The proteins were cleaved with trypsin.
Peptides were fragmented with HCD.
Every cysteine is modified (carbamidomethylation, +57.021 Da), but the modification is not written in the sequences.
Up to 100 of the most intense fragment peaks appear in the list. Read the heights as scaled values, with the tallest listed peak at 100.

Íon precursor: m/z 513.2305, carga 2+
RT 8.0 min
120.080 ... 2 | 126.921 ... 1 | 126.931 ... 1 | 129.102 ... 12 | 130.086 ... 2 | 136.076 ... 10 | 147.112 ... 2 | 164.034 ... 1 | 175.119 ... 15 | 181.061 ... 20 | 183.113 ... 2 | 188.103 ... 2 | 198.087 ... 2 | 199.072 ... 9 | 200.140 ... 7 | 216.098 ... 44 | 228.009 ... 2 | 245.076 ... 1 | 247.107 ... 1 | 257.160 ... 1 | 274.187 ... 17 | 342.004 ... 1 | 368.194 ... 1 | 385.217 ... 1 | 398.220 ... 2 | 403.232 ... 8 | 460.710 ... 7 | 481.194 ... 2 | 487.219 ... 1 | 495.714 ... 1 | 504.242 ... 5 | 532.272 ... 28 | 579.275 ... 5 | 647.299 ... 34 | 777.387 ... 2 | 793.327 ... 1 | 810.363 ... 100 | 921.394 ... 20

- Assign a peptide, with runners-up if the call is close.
  SQYDEEVR, confident, 99%

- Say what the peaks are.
  y1 175.12, y2 274.19, y3 403.23, y4 532.27, y5 647.30, y6 810.36, b2 216.10, y2-NH3 257.16, y3-H2O 385.22, y7-NH3 921.39, y7-H2O++ 460.71, b2-H2O 198.09, b2-NH3 199.07, a2 188.10, internal-DE 245.08, immonium Y 136.08

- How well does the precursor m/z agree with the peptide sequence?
  We calculate m/z 513.2304, so the error is +0.3 ppm.

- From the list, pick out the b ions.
  b2.

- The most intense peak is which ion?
  You are looking at y6 at m/z 810.363, which corresponds to the last 6 residues (YDEEVR), charge 1+.